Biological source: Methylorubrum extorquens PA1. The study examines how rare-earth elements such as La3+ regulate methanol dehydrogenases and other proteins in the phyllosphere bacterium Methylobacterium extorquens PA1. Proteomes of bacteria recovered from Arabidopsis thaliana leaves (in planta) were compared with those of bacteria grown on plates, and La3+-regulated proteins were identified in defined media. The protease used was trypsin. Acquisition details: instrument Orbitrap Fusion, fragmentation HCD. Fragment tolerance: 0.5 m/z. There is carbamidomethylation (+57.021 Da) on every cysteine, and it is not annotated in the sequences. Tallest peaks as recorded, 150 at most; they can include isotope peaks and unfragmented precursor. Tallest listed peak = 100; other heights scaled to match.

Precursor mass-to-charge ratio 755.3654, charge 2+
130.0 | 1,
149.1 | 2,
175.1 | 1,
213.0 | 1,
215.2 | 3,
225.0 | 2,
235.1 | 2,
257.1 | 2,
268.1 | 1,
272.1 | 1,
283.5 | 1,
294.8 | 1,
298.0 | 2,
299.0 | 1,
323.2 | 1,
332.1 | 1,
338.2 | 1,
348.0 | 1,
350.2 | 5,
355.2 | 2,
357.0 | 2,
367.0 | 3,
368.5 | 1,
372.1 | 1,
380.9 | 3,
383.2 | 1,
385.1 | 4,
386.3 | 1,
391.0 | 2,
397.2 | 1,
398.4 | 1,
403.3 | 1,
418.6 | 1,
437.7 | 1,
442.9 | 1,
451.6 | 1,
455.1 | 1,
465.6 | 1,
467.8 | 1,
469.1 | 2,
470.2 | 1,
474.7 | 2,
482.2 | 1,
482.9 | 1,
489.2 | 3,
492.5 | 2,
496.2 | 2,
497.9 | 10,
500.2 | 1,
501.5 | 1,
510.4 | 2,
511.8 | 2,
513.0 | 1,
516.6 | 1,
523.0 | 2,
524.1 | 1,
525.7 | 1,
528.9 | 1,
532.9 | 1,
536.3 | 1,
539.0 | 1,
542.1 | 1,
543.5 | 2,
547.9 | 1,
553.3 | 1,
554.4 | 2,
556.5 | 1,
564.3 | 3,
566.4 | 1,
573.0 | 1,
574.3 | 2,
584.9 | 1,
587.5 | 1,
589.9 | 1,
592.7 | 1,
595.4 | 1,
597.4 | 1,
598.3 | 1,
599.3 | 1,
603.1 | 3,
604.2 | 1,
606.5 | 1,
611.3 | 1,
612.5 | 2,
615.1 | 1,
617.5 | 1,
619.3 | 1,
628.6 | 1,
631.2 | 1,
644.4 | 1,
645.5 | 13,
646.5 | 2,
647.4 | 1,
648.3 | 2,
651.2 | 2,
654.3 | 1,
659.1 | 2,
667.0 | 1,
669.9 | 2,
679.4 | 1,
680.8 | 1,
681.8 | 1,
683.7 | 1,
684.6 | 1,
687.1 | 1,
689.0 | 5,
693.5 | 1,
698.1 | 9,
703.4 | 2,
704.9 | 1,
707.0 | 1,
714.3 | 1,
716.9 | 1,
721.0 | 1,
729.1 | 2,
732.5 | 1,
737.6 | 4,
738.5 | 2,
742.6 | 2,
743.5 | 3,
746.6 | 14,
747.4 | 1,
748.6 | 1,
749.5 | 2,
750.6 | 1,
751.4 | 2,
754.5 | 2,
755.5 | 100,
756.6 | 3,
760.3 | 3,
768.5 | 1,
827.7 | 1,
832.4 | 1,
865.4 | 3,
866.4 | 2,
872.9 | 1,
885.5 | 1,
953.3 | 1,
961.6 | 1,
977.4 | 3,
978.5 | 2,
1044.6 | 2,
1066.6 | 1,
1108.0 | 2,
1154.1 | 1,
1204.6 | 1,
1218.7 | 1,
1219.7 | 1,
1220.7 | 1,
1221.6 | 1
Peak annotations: 175.1: y1, 272.1: y2, 645.5: y5, 760.3: y6, 380.9: y6 2+, 497.9: y8 2+, 554.4: y9 2+, 698.1: y12 2+, 215.2: b2, 403.3: b4, 865.4: b8, 689.0: y12-H2O 2+, 385.1: b4-H2O, 595.4: b6-H2O, 732.5: b7-H2O, 746.6: precursor-H2O 2+, 646.5: y5 iso1, 866.4: b8 iso1
Candidate peptides:
- DVTSIPHN(deam)GCRPR | 99%
Mass error: +0.6 ppm; Share of listed intensity explained: 21%; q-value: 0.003